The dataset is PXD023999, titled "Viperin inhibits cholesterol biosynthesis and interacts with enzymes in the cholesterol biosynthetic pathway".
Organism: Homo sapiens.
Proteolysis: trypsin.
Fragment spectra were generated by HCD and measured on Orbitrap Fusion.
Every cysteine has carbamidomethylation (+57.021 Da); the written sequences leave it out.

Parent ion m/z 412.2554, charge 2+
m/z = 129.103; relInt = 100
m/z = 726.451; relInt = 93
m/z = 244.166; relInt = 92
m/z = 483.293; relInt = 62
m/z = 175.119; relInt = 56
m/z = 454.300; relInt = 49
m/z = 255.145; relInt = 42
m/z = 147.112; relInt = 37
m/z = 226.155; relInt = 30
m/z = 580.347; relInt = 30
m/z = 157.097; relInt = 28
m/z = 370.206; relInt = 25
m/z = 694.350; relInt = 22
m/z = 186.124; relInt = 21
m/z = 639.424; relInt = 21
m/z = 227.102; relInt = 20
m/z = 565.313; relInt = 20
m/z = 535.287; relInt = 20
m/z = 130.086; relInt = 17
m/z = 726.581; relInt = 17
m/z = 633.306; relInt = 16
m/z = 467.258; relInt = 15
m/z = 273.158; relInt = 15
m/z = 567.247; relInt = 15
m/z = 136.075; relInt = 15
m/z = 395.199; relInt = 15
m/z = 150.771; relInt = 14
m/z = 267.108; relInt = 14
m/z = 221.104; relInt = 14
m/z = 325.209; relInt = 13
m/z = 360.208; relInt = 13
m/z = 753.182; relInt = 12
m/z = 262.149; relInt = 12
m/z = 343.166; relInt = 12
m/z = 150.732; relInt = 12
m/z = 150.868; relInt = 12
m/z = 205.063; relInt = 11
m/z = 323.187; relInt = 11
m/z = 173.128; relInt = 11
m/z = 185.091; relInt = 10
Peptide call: PSGKPLPK
Probability: 99%
PTMs: none
Theoretical neutral mass: 822.4963 Da
Error: -0.1 ppm
Cleavages seen: 6 of 7
Measured neutral mass: 822.496 Da
Peak assignments: y1-H2O (129.103), y1-NH3 (130.086), y1 (147.112), a2 (157.097), b2 (185.091), y2-H2O (226.155), y2 (244.166), b4 (370.206), y4 (454.300), b5 (467.258), b6 (580.347), y6 (639.424), y7 (726.451)